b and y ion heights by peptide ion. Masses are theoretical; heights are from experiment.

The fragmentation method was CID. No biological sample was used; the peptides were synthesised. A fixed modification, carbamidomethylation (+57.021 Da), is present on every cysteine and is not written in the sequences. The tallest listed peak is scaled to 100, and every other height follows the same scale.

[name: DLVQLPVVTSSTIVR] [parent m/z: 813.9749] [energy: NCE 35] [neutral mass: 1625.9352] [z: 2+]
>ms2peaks
'328.187' '4' "b3"
'387.271' '1' "y3"
'456.245' '6' "b4"
'488.319' '2' "y4"
'529.814' '1' "y10 2+"
'569.329' '31' "b5"
'575.351' '3' "y5"
'586.356' '1' "y11 2+"
'650.385' '7' "y12 2+"
'662.383' '5' "y6"
'666.382' '1' "b6"
'699.919' '7' "y13 2+"
'763.431' '11' "y7"
'765.451' '3' "b7"
'862.499' '5' "y8"
'864.519' '7' "b8"
'961.568' '1' "y9"
'965.567' '4' "b9"
'1052.599' '2' "b10"
'1058.620' '100' "y10"
'1171.704' '13' "y11"
'1299.763' '6' "y12"
'1452.831' '2' "b14"
END

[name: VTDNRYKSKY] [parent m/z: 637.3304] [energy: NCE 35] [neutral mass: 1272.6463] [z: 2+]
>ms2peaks
'310.176' '6' "y2"
'397.208' '8' "y3"
'479.759' '31' "y7 2+"
'482.746' '4' "b8 2+"
'525.303' '3' "y4"
'537.272' '14' "y8 2+"
'546.793' '100' "b9 2+"
'586.294' '3' "b5"
'587.796' '8' "y9 2+"
'688.366' '2' "y5"
'749.358' '4' "b6"
'877.453' '37' "b7"
'958.510' '2' "y7"
'964.485' '7' "b8"
'1073.537' '3' "y8"
END

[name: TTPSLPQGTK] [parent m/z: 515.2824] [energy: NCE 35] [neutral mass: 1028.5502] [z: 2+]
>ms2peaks
'203.103' '7' "b2"
'387.187' '2' "b4"
'414.235' '100' "y8 2+"
'530.293' '2' "y5"
'643.377' '6' "y6"
'827.462' '23' "y8"
END

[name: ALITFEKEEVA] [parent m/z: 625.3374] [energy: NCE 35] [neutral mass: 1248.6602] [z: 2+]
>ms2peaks
'185.128' '2' "b2"
'189.123' '2' "y2"
'298.213' '5' "b3"
'318.166' '1' "y3"
'399.260' '7' "b4"
'447.209' '1' "y4"
'466.758' '2' "b8 2+"
'476.735' '3' "y8 2+"
'531.279' '42' "b9 2+"
'533.277' '13' "y9 2+"
'546.329' '8' "b5"
'575.304' '8' "y5"
'580.814' '100' "b10 2+"
'589.819' '5' "y10 2+"
'675.371' '14' "b6"
'704.346' '12' "y6"
'803.466' '3' "b7"
'851.415' '15' "y7"
'932.509' '5' "b8"
'952.462' '20' "y8"
'1061.551' '55' "b9"
'1065.546' '7' "y9"
'1160.620' '3' "b10"
END

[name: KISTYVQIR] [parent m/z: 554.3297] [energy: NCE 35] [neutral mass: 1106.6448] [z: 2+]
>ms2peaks
'242.186' '6' "b2"
'288.203' '2' "y2"
'329.218' '1' "b3"
'416.262' '5' "y3"
'430.266' '1' "b4"
'490.282' '1' "y8 2+"
'515.330' '12' "y4"
'593.329' '3' "b5"
'678.393' '11' "y5"
'692.398' '3' "b6"
'779.441' '13' "y6"
'820.456' '2' "b7"
'866.473' '100' "y7"
'933.540' '3' "b8"
'979.557' '45' "y8"
END

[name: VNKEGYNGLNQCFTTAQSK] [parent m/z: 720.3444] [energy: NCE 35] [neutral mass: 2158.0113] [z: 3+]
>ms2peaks
'214.119' '2' "b2"
'234.145' '9' "y2"
'342.214' '4' "b3"
'346.174' '2' "b6 2+"
'362.203' '11' "y3"
'391.706' '2' "y7 2+"
'403.196' '3' "b7 2+"
'433.241' '23' "y4"
'471.256' '21' "b4"
'488.248' '4' "b9 2+"
'528.278' '12' "b5"
'534.288' '43' "y5"
'535.750' '23' "y9 2+"
'545.270' '11' "b10 2+"
'592.772' '38' "y10 2+"
'635.336' '81' "y6"
'649.314' '12' "y11 2+"
'677.825' '27' "y12 2+"
'689.314' '29' "b12 2+"
'691.341' '46' "b6"
'734.846' '2' "y13 2+"
'762.849' '5' "b13 2+"
'782.404' '100' "y7"
'805.384' '15' "b7"
'813.372' '9' "b14 2+"
'844.888' '3' "y15 2+"
'862.405' '2' "b8"
'863.896' '6' "b15 2+"
'909.410' '12' "y16 2+"
'942.435' '80' "y8"
'963.444' '13' "b17 2+"
'975.489' '8' "b9"
'1006.960' '2' "b18 2+"
'1070.494' '22' "y9"
'1089.532' '4' "b10"
'1184.536' '14' "y10"
'1354.642' '2' "y12"
END

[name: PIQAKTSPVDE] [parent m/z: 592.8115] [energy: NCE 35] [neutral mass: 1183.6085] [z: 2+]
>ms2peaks
'211.144' '19' "b2"
'263.087' '22' "y2"
'339.203' '24' "b3"
'362.156' '1' "y3"
'410.240' '11' "b4"
'412.237' '3' "b8 2+"
'423.714' '1' "y8 2+"
'459.209' '42' "y4"
'461.771' '10' "b9 2+"
'487.743' '7' "y9 2+"
'519.285' '100' "b10 2+"
'538.335' '16' "b5"
'544.285' '9' "y10 2+"
'546.241' '16' "y5"
'639.382' '9' "b6"
'647.288' '9' "y6"
'726.414' '34' "b7"
'775.383' '23' "y7"
'823.467' '3' "b8"
'846.420' '57' "y8"
'922.536' '49' "b9"
'974.479' '84' "y9"
'1037.563' '16' "b10"
'1087.563' '7' "y10"
END

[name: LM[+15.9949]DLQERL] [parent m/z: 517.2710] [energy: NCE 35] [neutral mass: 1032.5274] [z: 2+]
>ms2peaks
'261.127' '20' "b2"
'288.203' '10' "y2"
'376.154' '18' "b3"
'387.211' '2' "y6 2+"
'417.246' '22' "y3"
'451.724' '39' "b7 2+"
'460.729' '34' "y7 2+"
'489.238' '12' "b4"
'545.304' '32' "y4"
'617.296' '7' "b5"
'658.388' '16' "y5"
'746.339' '4' "b6"
'773.415' '100' "y6"
'902.440' '2' "b7"
'920.451' '7' "y7"
END